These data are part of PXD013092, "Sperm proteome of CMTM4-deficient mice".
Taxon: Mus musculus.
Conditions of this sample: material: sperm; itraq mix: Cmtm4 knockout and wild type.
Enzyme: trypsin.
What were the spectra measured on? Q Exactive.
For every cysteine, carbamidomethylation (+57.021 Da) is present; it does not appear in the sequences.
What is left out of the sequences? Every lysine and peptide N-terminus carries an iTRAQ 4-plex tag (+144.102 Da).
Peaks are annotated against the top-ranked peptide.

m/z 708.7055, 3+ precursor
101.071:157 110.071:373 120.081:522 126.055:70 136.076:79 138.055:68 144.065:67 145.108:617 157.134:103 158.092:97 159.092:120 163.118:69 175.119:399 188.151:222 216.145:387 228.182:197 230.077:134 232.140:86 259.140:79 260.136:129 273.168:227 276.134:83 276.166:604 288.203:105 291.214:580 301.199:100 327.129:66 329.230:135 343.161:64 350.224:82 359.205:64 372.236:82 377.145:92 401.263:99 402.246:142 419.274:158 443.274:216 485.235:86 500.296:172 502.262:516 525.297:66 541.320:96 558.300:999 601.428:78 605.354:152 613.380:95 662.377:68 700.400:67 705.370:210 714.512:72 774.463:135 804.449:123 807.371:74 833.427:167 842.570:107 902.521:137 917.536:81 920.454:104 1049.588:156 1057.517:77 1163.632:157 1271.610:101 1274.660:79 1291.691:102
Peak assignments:
101.07,immonium Q
120.08,immonium F
145.11,cleaved tag
158.09,y1-NH3
175.12,y1
188.15,a1
216.15,b1
230.08,internal ND
259.14,y2-NH3
276.13,internal FQ
276.17,y2
329.23,b2
343.16,internal IND
377.15,internal NDF
401.26,internal QK
443.27,b3
485.24,y4-NH3
502.26,y4
525.30,y7²⁺
558.30,b4
662.38,internal NFQK
705.37,b5
774.46,y5
833.43,b6
902.52,y6
1049.59,y7
1057.52,b8-H2O
1163.63,y8
1274.66,y9-NH3
1291.69,y9
ID: AINDFQQNFQKPETR
How sure: 99%
PTMs: only the fixed ones
Monoisotopic mass: 2123.1003 Da
Precursor mass error: -2.7 ppm
Neutral mass: 2123.095 Da
Residues whose order the peaks leave open: P12-E13